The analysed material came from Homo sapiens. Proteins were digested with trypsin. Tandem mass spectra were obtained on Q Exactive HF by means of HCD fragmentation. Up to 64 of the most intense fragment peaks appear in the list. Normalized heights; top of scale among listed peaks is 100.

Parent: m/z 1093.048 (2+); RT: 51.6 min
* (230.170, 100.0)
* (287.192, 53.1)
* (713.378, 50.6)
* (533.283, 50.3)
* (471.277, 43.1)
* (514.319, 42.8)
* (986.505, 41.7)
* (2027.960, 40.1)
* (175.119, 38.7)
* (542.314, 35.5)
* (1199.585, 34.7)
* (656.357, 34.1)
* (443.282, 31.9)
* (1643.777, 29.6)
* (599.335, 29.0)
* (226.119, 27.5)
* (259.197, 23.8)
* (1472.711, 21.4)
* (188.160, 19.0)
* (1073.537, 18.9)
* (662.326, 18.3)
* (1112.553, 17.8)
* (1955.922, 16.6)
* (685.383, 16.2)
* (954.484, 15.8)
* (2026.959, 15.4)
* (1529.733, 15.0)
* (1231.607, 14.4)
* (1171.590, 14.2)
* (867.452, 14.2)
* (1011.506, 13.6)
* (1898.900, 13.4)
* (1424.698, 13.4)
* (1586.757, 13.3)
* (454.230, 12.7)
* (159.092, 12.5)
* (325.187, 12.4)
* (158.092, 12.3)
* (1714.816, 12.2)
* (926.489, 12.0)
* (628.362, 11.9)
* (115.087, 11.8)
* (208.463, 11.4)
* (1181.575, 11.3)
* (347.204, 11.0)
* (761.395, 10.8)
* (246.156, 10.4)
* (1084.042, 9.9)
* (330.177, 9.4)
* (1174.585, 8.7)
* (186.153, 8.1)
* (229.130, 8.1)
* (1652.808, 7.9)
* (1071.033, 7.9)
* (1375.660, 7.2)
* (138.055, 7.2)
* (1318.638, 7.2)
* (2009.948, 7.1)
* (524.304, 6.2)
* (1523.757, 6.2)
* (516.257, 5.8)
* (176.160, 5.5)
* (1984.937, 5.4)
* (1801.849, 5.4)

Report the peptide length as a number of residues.
21 residues.

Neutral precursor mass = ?
Computed: 2184.081 Da. Method: (m/z − 1.00728) × 2.

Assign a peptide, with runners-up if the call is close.
[+229.1629]-GPSAGGGPGSGTSPQVEWTAR (very high, 99%)

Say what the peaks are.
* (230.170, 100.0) cleaved tag
* (287.192, 53.1) b1
* (713.378, 50.6) b7
* (533.283, 50.3) y4
* (471.277, 43.1) b3
* (514.319, 42.8) a4
* (986.505, 41.7) y8
* (2027.960, 40.1) ?
* (175.119, 38.7) y1
* (542.314, 35.5) b4
* (1199.585, 34.7) b13
* (656.357, 34.1) b6
* (443.282, 31.9) a3
* (1643.777, 29.6) y17
* (599.335, 29.0) b5
* (226.119, 27.5) int(PQ)
* (259.197, 23.8) a1
* (1472.711, 21.4) y14
* (188.160, 19.0) ?
* (1073.537, 18.9) y9
* (662.326, 18.3) y5
* (1112.553, 17.8) b12
* (1955.922, 16.6) ?
* (685.383, 16.2) a7
* (954.484, 15.8) b10
* (2026.959, 15.4) ?
* (1529.733, 15.0) y15
* (1231.607, 14.4) y11
* (1171.590, 14.2) a13
* (867.452, 14.2) b9
* (1011.506, 13.6) b11
* (1898.900, 13.4) y20
* (1424.698, 13.4) b15
* (1586.757, 13.3) y16
* (454.230, 12.7) int(PQVE)
* (159.092, 12.5) imm. W
* (325.187, 12.4) int(PQV)
* (158.092, 12.3) y1-NH3
* (1714.816, 12.2) y18
* (926.489, 12.0) a10
* (628.362, 11.9) a6
* (115.087, 11.8) ?
* (208.463, 11.4) ?
* (1181.575, 11.3) b13-H2O
* (347.204, 11.0) y3
* (761.395, 10.8) y6
* (246.156, 10.4) y2
* (1084.042, 9.9) parent-H2O^2+
* (330.177, 9.4) y3-NH3
* (1174.585, 8.7) y10
* (186.153, 8.1) ?
* (229.130, 8.1) y2-NH3
* (1652.808, 7.9) b17
* (1071.033, 7.9) ?
* (1375.660, 7.2) y13
* (138.055, 7.2) ?
* (1318.638, 7.2) y12
* (2009.948, 7.1) ?
* (524.304, 6.2) b4-H2O
* (1523.757, 6.2) b16
* (516.257, 5.8) y4-NH3
* (176.160, 5.5) ?
* (1984.937, 5.4) ?
* (1801.849, 5.4) y19

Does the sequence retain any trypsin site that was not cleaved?
Missed sites: 0.

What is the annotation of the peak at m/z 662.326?
m/z 662.326 represents y5, namely the last 5 residues (EWTAR), charge 1+.

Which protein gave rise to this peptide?
Myosin-14 (MYH14, Q7Z406), residues 33 to 53.

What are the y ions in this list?
y1, y2, y3, y4, y5, y6, y8, y9, y10, y11, y12, y13, y14, y15, y16, y17, y18, y19 and y20.